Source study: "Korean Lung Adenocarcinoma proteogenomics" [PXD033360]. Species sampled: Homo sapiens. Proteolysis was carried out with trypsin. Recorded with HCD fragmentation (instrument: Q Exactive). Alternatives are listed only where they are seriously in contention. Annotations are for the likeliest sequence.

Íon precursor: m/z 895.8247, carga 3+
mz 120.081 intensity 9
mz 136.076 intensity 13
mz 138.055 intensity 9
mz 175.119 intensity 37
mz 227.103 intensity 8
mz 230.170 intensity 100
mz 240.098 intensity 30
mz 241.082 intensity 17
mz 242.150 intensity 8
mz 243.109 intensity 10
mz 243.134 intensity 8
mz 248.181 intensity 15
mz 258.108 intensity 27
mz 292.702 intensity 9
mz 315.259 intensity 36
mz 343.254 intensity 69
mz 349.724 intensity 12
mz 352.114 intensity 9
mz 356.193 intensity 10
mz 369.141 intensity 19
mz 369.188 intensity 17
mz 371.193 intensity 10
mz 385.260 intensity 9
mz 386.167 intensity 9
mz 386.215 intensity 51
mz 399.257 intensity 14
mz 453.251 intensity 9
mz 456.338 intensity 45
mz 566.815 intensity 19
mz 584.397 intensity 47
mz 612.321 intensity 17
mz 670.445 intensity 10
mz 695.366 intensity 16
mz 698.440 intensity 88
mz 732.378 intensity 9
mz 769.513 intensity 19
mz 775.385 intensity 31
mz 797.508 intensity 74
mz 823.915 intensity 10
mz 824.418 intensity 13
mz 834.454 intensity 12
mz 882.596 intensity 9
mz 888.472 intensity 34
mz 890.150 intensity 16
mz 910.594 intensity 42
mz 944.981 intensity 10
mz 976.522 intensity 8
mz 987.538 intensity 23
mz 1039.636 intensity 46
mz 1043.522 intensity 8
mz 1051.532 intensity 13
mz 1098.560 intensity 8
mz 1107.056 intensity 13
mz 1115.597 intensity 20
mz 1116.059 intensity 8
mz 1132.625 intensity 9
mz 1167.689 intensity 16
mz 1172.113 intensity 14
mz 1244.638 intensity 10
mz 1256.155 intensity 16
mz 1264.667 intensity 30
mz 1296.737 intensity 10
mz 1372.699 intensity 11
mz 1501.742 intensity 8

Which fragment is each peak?
intact tag = 230.170, b4+ = 698.440, b5+ = 797.508, b1+ = 343.254, y3+ = 386.215, b3+ = 584.397, b7+ = 1039.636, b2+ = 456.338, b6+ = 910.594, y1+ = 175.119, a1+ = 315.259, y7-NH3+ = 888.472, y6-NH3+ = 775.385, EQ-H2O internal = 240.098, EQ internal = 258.108, y8-NH3+ = 987.538, y9-NH3+ = 1115.597, a5+ = 769.513, y9++ = 566.815, y5-NH3+ = 612.321, y3-NH3+ = 369.188, b8+ = 1167.689, parent-NH3+++ = 890.150, y11++ = 695.366, y19++ = 1172.113, y18-NH3++ = 1107.056, Y immonium = 136.076, y17++ = 1051.532, y13++ 13C = 824.418, y11-NH3+ = 1372.699, y13++ = 823.915, b9+ = 1296.737, QN internal = 243.109, a4+ = 670.445, y10-NH3+ = 1244.638, LQN internal = 356.193, LEQ internal = 371.193, y15++ = 944.981, y9+ = 1132.625, a6+ = 882.596, QEQ internal = 386.167, y7++ = 453.251, LQ internal = 242.150, LE internal = 243.134, y12-NH3+ = 1501.742

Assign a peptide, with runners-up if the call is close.
#1 [TMT6plex]-LLQNVLEQEQEQVLYSRPNR, 99%

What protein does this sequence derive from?
Nesprin-1 (SYNE1, Q8NF91), residues 6312 to 6331.

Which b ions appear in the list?
b1, b2, b3, b4, b5, b6, b7, b8 and b9.

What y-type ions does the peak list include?
y1, y3, y7, y9, y11, y13, y15, y17 and y19.